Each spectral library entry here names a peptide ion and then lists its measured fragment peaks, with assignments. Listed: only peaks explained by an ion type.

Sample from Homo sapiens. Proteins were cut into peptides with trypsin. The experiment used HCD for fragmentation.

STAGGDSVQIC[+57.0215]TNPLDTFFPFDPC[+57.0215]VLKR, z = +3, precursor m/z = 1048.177
120.081 20 F immonium
161.092 7 a2
171.077 17 b2-H2O
175.120 19 y1
189.088 16 b2
242.114 21 b3-H2O
301.115 16 internal AGGD
325.190 7 internal NPL
386.729 34 y6 2+
489.200 13 b6
566.305 43 y9 2+
639.839 16 y10 2+
675.296 12 b8
772.451 100 y6
898.423 11 b10-H2O
916.436 21 b10
926.468 19 y15 2+
1034.542 13 y8
1042.506 16 p-NH3 3+
1114.039 28 y18 2+
1131.602 90 y9
1170.585 22 y19 2+
1226.119 19 y20-NH3 2+
1234.626 38 y20 2+
1278.672 27 y10
1284.151 13 y21 2+
1327.671 13 y22 2+
1425.751 12 y11
1526.773 14 y12
Estimated confidence: 0.99

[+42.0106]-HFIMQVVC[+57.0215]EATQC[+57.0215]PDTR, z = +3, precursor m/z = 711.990
101.072 16 Q immonium
102.056 17 E immonium
110.071 10 H immonium
120.081 40 F immonium
133.043 28 C(cam) immonium
152.081 12 a1
175.119 33 y1
213.087 9 internal PD
228.134 11 internal QV
230.114 8 internal TQ
260.107 7 internal MQ
276.167 100 y2
290.081 19 internal C[+57.0215]E
309.135 11 b2-H2O
327.145 25 b2
350.168 7 b5 2+
361.115 7 internal C[+57.0215]EA
422.219 10 b3-H2O
440.231 24 b3
488.245 30 y4
571.266 16 b4
648.278 28 y5
681.314 7 b5-H2O
699.329 54 b5
770.399 9 a6
776.338 19 y6
798.397 52 b6
877.384 25 y7
897.468 23 b7
930.410 7 y8-H2O
948.420 13 y8
1077.463 9 y9
1237.499 11 y10
Estimated confidence: 0.99

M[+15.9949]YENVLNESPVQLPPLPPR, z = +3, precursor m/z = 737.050
169.134 8 internal PV-CO
175.120 3 y1
197.129 8 internal PV
214.155 3 internal QL-CO
242.150 2 internal QL
244.093 2 internal EN
283.112 4 a2
290.185 4 y5 2+
308.198 3 internal LPP
325.188 21 internal PVQ
338.711 30 y6 2+
352.200 3 y3-NH3
369.226 24 y3
438.272 2 internal PVQL
440.148 3 b3
554.188 2 b4
579.361 23 y5
653.257 16 b5
676.415 100 y6
766.340 10 b6
789.493 10 y7
917.557 15 y8
1009.436 4 b8
1078.459 4 b9-H2O
1113.675 14 y10
Estimated confidence: 0.99

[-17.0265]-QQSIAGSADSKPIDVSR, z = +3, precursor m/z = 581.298
129.066 2 internal AG
175.119 7 y1
216.134 9 internal SK
240.097 13 b2
299.136 6 a3
309.121 2 b3-H2O
327.129 3 b3
343.695 7 y6 2+
361.220 12 y3
412.219 27 a4
422.202 13 b4-H2O
440.213 3 b4
451.257 6 y8 2+
493.239 8 b5-H2O
511.249 6 b5
544.289 5 y10 2+
544.792 6 y10 2+ 13C
587.805 9 y11 2+
607.313 2 y12-H2O 2+
616.317 55 y12 2+
642.827 6 y13-H2O 2+
651.835 100 y13 2+
686.382 69 y6
751.894 6 y15 2+
814.474 6 y7
901.506 8 y8
1016.532 6 y9
Estimated confidence: 0.99

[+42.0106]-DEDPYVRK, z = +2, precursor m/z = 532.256
102.055 8 E immonium
129.102 14 y1-H2O
130.050 13 a1
130.086 12 y1-NH3
136.076 3 Y immonium
147.113 16 y1
213.087 3 internal DP
217.081 9 internal ED-CO
227.067 4 internal ED-H2O
245.077 8 internal ED
259.092 45 a2
269.076 16 b2-H2O
287.087 25 b2
303.215 7 y2
331.703 20 y5 2+
384.109 5 b3-H2O
389.219 3 y6 2+
402.114 21 b3
402.285 6 y3
565.345 14 y4
662.398 100 y5
777.426 28 y6
Estimated confidence: 0.99